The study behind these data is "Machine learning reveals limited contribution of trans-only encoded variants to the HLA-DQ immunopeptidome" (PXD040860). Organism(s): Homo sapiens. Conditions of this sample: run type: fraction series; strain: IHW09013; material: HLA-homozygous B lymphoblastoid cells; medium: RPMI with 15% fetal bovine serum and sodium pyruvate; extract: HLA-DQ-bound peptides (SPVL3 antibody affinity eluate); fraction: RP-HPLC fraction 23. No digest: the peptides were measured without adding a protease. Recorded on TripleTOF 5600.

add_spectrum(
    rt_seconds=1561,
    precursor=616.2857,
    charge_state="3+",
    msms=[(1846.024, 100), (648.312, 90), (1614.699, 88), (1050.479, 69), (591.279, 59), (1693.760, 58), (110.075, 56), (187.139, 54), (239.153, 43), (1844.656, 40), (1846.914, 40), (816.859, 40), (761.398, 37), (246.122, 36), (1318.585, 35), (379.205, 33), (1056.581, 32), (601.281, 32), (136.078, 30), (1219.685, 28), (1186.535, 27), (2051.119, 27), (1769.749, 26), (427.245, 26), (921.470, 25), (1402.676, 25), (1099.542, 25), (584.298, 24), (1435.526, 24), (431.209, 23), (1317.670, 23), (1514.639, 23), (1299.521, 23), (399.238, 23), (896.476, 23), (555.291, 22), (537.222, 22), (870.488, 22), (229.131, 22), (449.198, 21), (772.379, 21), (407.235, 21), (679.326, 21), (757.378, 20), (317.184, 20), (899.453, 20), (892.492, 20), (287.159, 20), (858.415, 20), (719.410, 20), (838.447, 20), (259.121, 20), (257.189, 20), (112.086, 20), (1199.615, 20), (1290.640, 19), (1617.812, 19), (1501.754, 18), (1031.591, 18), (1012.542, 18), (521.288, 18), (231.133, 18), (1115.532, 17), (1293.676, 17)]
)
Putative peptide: TLQWMHGCELGPDGRF
Confidence: 0.90
Modifications: none
Formula: C81H119N23O23S2
Monoisotopic mass: 1845.8291 Da
Error: +3.4 ppm
Backbone bonds with an ion: 7 of 15
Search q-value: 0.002
Protein: HLA class I histocompatibility antigen, alpha chain E (HLA-E, P13747)
Location: 115-130
Organism: Homo sapiens
Neutral mass: 1845.835 Da
Order not shown by the fragments: T1-L2, Q3-W4, M5-H6, G7-E9, P12-D13, G14-F16
Fragment matches: 112.086 = imm(R-NH3), 379.205 = y3, 591.279 = y5, 648.312 = y6, 761.398 = y7, 816.859 = y14^2+, 1050.479 = y10, 1318.585 = y12, 1614.699 = y14-H2O